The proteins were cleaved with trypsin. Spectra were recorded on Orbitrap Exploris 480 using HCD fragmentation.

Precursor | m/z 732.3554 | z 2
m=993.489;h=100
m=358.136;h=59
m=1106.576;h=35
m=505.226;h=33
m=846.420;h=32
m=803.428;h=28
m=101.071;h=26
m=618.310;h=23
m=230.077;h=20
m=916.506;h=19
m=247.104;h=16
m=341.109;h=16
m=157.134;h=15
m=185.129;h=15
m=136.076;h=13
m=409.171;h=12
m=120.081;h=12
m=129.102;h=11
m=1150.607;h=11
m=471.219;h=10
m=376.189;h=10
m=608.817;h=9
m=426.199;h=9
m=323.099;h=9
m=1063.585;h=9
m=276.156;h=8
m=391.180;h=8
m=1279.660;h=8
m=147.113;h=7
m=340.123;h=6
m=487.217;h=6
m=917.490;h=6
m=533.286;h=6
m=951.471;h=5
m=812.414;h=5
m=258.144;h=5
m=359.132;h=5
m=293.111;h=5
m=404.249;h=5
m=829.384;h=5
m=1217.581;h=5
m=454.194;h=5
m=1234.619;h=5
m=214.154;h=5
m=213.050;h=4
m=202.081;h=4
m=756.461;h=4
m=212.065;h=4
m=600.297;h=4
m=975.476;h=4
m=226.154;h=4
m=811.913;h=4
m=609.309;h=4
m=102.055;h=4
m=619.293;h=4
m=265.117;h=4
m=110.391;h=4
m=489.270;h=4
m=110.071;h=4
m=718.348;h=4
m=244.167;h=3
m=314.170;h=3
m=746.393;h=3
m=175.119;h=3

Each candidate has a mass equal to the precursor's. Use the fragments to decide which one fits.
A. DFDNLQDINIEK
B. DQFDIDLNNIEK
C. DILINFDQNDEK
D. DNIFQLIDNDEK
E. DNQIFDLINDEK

E; DNQIFDLINDEK. b and y ions that find a matching peak: 2 for A, 2 for B, 5 for C, 7 for D and 12 for E.

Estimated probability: 0.99
Labelled peaks: {"y8": 993.489, "b3": 358.136, "y9": 1106.576, "y4": 505.226, "y7": 846.420, "immonium Q": 101.071, "y5": 618.310, "b2": 230.077, "b3-NH3": 341.109, "immonium F": 120.081, "y1-H2O": 129.102, "b4": 471.219, "int(IFD)": 376.189, "y10-H2O 2+": 608.817, "y2": 276.156, "y3": 391.180, "y1": 147.113, "b3-H2O": 340.123, "y4-H2O": 487.217, "y2-H2O": 258.144, "b4-NH3": 454.194, "y10": 1234.619, "b2-NH3": 213.050, "a2": 202.081, "b2-H2O": 212.065, "y5-H2O": 600.297, "y8-H2O": 975.476, "y10-NH3 2+": 609.309, "immonium E": 102.055, "int(IFDL)": 489.270}
Likely also present: ALESFLGNVEGSLK [z=2] - b2 185.129, b3 314.170, y4 404.249, y8 803.428, y9 916.506, y10 1063.585, y11 1150.607, y12 1279.660